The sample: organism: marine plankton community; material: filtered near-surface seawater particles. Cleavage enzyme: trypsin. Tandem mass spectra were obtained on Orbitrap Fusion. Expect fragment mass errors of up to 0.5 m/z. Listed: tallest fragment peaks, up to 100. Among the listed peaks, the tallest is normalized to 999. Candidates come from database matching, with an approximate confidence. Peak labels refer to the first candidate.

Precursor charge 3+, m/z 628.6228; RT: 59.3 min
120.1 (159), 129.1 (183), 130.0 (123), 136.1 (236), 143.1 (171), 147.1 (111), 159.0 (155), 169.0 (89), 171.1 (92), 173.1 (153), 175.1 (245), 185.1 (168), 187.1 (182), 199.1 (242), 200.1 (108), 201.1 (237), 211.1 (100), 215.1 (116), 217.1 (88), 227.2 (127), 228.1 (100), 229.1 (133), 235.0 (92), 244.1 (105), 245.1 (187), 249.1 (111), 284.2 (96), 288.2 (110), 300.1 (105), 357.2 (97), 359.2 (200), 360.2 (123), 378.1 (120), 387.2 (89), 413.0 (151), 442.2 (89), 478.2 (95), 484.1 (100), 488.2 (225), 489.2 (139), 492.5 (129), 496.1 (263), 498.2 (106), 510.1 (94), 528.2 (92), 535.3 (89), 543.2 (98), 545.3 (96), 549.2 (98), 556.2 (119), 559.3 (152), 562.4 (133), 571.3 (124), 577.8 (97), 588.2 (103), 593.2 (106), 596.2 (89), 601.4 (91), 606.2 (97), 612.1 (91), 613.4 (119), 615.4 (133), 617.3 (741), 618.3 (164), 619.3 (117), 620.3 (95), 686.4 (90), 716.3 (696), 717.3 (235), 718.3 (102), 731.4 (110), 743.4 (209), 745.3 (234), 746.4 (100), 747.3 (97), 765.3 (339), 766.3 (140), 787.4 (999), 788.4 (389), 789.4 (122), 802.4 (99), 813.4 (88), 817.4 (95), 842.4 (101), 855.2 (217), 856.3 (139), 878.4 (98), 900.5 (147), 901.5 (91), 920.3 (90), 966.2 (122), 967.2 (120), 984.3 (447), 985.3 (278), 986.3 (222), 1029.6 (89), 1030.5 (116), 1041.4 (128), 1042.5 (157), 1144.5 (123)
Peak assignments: 787.4 y7, 617.3 y5, 716.3 y6, 984.3 b8, 788.4 y7 iso1, 985.3 b8 iso1, 496.1 b4, 175.1 y1, 717.3 y6 iso1, 488.2 y4, 855.2 b7, 359.2 y3, 618.3 y5 iso1, 120.1 imm(F), 900.5 y8, 856.3 b7 iso1, 1144.5 y10, 288.2 y2, 593.2 b5, 549.2 b9^2, 235.0 b2, 901.5 y8 iso1, 1029.6 y9
Putative IDs:
1. M[Oxidation]SM[Oxidation]NPFDEIAVEEAIR: secure, 99%
Modifications: oxidation on M1 and oxidation on M3; Elemental formula: C79H126N20O29S2; Neutral mass: 1882.847 Da; Order not fixed by the main ion series: M1-S2, M3-N4